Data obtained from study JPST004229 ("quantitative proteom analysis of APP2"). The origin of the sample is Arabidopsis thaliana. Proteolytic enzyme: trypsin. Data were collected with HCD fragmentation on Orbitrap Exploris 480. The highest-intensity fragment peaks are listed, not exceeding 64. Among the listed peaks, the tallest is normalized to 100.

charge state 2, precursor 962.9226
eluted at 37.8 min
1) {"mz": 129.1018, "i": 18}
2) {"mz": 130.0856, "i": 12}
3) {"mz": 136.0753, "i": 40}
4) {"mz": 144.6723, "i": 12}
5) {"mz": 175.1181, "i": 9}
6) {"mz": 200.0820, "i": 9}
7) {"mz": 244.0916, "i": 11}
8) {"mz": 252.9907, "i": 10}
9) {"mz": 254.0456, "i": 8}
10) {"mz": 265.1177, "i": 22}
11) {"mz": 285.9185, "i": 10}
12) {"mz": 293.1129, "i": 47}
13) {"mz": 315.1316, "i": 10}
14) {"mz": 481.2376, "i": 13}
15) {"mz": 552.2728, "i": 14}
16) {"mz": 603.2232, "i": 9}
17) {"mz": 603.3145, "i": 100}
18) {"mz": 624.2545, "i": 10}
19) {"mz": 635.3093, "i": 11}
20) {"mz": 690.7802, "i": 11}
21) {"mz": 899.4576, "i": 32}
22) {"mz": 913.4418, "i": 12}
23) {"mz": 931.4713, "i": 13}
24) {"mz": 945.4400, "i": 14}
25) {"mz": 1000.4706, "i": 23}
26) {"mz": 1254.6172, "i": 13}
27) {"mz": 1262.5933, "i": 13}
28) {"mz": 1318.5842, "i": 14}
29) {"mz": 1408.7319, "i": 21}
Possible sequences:
1) YEADQGNFSTLM(+15.99)AGNYK (90%)
Modifications: oxidation on M12
Formula: C83H121N21O30S
Monoisotopic mass: 1923.8309 Da
Intensity explained: 42%
Bonds covered: 6 of 16
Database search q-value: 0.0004
Peak annotations:
mz,ion
293.1129,b2
136.0753,imm(Y)
1000.4706,y9
265.1177,a2
129.1018,y1-H2O
552.2728,y5
1318.5842,y12
481.2376,y4
913.4418,y8
130.0856,y1-NH3
635.3093,y6-CH4SO